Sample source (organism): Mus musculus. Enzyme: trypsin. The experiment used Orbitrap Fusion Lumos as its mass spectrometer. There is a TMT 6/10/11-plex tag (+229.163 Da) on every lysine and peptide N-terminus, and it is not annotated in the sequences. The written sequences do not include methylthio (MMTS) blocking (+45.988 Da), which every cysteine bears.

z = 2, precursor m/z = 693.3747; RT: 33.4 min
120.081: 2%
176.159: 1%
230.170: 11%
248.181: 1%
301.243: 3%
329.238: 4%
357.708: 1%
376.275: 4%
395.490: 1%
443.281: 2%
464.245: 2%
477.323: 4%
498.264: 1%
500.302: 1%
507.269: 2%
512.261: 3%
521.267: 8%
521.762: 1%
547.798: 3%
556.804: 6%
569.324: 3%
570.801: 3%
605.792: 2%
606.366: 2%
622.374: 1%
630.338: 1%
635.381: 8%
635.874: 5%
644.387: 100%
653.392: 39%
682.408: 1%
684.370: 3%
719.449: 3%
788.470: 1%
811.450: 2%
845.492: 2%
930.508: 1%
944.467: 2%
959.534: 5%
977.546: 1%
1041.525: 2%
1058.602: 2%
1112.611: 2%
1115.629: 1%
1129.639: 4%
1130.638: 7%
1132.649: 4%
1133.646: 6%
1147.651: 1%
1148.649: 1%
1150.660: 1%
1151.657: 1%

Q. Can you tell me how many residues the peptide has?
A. The peptide is 8 residues long.

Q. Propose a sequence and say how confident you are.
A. VNGS(+79.97)LETK
Estimated probability: 99%
Alternative assignments: none

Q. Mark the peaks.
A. 230.170 (cleaved tag), 301.243 (a1), 329.238 (b1), 376.275 (y1), 443.281 (b2), 477.323 (y2), 500.302 (b3), 569.324 (b4-H3PO4), 606.366 (y3), 644.387 (precursor-H3PO4^2), 682.408 (b5-H3PO4), 684.370 (precursor-H2O^2), 719.449 (y4), 788.470 (y5-H3PO4), 811.450 (b6-H3PO4), 845.492 (y6-H3PO4), 959.534 (y7-H3PO4)

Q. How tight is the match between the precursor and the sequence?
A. The calculated m/z equals 693.3757; accordingly, the error equals -1.5 ppm.

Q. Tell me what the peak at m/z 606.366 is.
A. Identity of m/z 606.366: y3 - the last 3 residues (ETK), charge 1+.

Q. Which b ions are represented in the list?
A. b1, b2 and b3.

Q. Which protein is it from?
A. Non-selective voltage-gated ion channel VDAC1 (Vdac1, Q60932), residues 67 to 74.